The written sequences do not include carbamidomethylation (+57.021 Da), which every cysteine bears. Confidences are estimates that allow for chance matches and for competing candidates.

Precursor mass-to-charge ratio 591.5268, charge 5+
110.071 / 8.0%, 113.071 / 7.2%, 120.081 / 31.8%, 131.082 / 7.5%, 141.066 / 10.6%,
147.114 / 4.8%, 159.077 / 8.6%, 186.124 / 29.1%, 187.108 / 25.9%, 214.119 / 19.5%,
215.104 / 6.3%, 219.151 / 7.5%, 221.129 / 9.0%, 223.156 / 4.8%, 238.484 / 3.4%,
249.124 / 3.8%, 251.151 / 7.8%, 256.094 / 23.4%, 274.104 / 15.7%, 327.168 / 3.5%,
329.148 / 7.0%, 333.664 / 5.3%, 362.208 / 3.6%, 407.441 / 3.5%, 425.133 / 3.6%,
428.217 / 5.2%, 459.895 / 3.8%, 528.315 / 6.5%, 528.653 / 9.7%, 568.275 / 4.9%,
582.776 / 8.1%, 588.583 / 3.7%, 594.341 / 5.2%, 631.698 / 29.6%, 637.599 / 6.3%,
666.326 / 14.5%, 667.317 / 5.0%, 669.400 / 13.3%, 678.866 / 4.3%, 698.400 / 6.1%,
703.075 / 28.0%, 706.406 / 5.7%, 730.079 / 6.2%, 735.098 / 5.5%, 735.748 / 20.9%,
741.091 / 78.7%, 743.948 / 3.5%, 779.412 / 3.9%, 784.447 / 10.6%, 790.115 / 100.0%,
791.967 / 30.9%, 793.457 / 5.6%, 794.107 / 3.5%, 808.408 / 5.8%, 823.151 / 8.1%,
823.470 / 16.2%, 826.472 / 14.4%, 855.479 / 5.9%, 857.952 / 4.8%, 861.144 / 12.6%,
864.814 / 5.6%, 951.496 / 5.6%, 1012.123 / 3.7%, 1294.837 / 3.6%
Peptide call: GTDVNVFNTILTTRSYPQLRRVFQK
Confidence: very likely
Chemical formula: C132H213N39O38; Theoretical neutral mass: 2952.5934 Da; Source protein: Annexin A1 (ANXA1, P04083); Position in protein: 215-239
Fragment ions:
F immonium: 120.08
a2: 131.08
b2-18: 141.07
y1: 147.11
b2: 159.08
int VN-28: 186.12
int DV-28: 187.11
int VN: 214.12
int DV: 215.10
b3-18: 256.09
b3: 274.10
int DVN: 329.15
int DVNV: 428.22
b6-18: 568.28
y15^3: 631.70
y16^3: 669.40
y17^3: 703.08
y18^3: 741.09
y19^3: 790.12
y20^3: 823.15
y21^3: 861.14

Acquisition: Source organism: Homo sapiens. Proteins were digested with trypsin. The fragmentation method was HCD.